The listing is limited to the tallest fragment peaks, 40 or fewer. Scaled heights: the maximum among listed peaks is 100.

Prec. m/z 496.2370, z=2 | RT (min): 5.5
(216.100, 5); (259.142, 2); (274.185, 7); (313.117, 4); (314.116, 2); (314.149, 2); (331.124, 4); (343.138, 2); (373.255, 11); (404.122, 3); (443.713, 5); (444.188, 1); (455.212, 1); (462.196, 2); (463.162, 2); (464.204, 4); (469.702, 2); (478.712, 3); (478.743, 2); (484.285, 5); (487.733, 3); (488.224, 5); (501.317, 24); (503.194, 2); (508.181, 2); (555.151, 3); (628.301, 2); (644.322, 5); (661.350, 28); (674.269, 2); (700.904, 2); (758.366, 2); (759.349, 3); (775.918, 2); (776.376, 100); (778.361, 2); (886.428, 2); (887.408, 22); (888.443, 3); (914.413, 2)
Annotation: b2 (216.100), y2 (274.185), b3-H2O (313.117), b3 (331.124), y3 (373.255), y7-H2O²⁺ (443.713), y4-NH3 (484.285), precursor-NH3²⁺ (487.733), y4 (501.317), int(DC(cam)QV) (503.194), y5-NH3 (644.322), y5 (661.350), y6-H2O (758.366), y6-NH3 (759.349), y6 (776.376), y7-H2O (886.428), y7-NH3 (887.408)
Leading candidate: SQDC(cam)QVVR (prob. 99%)
PTMs: carbamidomethylation on C4
Calculated mass: 990.4553 Da
Precursor error: +4.2 ppm
Matched intensity: 82%
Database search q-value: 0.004
From protein: Mucin-5AC (MUC5AC, P98088)
Protein's organism: Homo sapiens
Neutral mass: 990.459 Da
Order not fixed by the main ion series: S1-Q2, V7-R8

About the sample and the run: The study's record names Homo sapiens and Sus scrofa domesticus. The proteins underwent trypsin digestion. Source instrument: Bruker Daltonics timsTOF series.